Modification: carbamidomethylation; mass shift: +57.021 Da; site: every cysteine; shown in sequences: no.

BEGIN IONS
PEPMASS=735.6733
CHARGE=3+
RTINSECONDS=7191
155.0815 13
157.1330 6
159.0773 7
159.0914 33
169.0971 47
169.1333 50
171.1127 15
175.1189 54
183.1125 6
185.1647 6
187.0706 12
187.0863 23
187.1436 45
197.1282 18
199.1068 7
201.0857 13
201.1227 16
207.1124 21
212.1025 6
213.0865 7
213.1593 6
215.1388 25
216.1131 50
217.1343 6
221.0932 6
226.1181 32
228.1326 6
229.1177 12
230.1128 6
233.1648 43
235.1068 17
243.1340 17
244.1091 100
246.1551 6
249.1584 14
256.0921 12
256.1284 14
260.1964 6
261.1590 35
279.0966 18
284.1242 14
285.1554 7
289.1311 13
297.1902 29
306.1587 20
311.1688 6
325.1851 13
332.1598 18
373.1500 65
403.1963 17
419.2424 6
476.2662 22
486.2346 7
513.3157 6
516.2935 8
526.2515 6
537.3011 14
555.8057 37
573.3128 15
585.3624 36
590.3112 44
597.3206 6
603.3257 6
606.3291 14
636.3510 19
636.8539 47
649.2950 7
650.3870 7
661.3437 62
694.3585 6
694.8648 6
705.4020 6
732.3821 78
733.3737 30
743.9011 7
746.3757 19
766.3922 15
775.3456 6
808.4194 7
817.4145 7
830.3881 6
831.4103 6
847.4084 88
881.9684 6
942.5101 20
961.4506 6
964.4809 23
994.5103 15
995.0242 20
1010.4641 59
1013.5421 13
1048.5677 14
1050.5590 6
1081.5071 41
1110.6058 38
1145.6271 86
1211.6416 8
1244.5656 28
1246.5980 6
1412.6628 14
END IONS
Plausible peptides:
- GWELYGSPAYAYDAANGIMR	almost certain, 99%
Mods: none
Formula: C100H141N25O30S
Theoretical neutral mass: 2203.9997 Da
Backbone bonds with an ion: 16 of 19
Assigned peaks:
mz,ion
175.12,y(1)+
306.16,y(2)+
419.24,y(3)+
476.27,y(4)+
590.31,y(5)+
661.34,y(6)+
732.38,y(7)+
847.41,y(8)+
1010.46,y(9)+
1081.51,y(10)+
1244.57,y(11)+
1412.66,y(13)+
244.11,b(2)+
373.15,b(3)+
486.23,b(4)+
649.30,b(5)+
961.45,b(9)+
289.13,y(2)-NH3+
830.39,y(8)-NH3+
775.35,b(7)-H2O+
216.11,a(2)+
256.13,int(SPA)
285.16,int(NGI)
332.16,int(PAY)
403.20,int(PAYA)
159.09,immonium W

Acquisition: Species listed for the study: Alteromonas macleodii and Ruegeria pomeroyi DSS-3. enzyme=trypsin. The mass spectrometer used for acquisition was Orbitrap Fusion.